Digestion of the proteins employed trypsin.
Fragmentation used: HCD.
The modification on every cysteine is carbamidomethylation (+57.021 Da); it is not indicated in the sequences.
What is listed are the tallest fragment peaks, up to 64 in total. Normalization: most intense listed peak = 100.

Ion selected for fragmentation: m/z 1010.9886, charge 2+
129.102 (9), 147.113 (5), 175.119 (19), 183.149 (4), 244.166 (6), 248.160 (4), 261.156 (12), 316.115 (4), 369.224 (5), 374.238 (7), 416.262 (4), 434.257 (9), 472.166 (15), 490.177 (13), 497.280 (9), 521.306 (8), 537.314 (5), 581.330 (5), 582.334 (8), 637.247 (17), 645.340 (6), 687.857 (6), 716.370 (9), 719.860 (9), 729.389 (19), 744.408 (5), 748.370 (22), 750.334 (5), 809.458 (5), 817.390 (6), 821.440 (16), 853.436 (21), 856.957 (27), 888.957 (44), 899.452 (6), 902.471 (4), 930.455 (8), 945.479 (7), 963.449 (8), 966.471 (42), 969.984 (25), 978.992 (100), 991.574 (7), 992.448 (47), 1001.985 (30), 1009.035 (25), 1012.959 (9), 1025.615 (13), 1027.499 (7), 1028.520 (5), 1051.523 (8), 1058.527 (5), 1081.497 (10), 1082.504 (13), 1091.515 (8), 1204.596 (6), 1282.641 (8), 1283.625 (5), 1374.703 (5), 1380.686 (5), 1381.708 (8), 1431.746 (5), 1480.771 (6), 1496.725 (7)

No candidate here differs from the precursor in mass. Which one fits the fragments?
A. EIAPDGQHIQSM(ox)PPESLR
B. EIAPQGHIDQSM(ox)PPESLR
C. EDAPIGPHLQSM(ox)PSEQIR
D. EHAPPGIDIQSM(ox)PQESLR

Final answer: C, EDAPIGPHLQSM(ox)PSEQIR. Count the b and y ions that match: 3 for A, 1 for B, 13 for C and 8 for D.

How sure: 99%
Matched peaks: 175.119 [y1]; 316.115 [b3]; 416.262 [y3]; 687.857 [y12-CH4SO^2+]; 716.370 [y13-CH4SO^2+]; 719.860 [y12^2+]; 729.389 [y6]; 748.370 [y13^2+]; 817.390 [b8]; 821.440 [y15-CH4SO^2+]; 853.436 [y15^2+]; 856.957 [y16-CH4SO^2+]; 888.957 [y16^2+]; 963.449 [y8]; 978.992 [p-CH4SO^2+]; 1001.985 [p-H2O^2+]; 1058.527 [b10]; 1091.515 [y9]; 1204.596 [y10]